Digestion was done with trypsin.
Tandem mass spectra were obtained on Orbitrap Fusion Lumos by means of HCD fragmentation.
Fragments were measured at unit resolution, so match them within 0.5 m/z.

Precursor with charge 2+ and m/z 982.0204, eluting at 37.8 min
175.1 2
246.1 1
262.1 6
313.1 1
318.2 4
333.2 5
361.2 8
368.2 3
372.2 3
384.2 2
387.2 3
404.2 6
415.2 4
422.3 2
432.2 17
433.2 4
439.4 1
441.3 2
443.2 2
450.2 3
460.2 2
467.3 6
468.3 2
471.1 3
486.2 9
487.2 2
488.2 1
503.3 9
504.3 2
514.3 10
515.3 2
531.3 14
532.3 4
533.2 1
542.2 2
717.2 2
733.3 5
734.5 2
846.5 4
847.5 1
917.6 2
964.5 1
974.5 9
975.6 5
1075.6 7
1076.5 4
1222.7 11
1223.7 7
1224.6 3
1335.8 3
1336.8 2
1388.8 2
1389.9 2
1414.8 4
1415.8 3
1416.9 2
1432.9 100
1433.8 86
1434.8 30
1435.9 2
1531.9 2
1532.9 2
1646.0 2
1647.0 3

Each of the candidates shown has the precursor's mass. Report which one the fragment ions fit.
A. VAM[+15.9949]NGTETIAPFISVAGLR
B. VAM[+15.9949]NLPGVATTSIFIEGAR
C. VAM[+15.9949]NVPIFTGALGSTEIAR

Answer: C, VAM[+15.9949]NVPIFTGALGSTEIAR. Matching b and y ions: 6 for A, 6 for B and 17 for C.

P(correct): 99%
Ion assignments:
  733.3 y7
  846.5 y8
  974.5 y10
  1075.6 y11
  1222.7 y12
  1335.8 y13
  1432.9 y14
  717.2 y14^2+
  1646.0 y16
  318.2 b3
  432.2 b4
  531.3 b5
  1414.8 y14-H2O
  415.2 b4-NH3
  514.3 b5-NH3
  404.2 a4
  503.3 a5
  433.2 b4 M+1
  515.3 b5-NH3 M+1
  532.3 b5 M+1
  734.5 y7 M+1
  847.5 y8 M+1
  975.6 y10 M+1
  1076.5 y11 M+1
  1223.7 y12 M+1
  1336.8 y13 M+1
  1433.8 y14 M+1
  1647.0 y16 M+1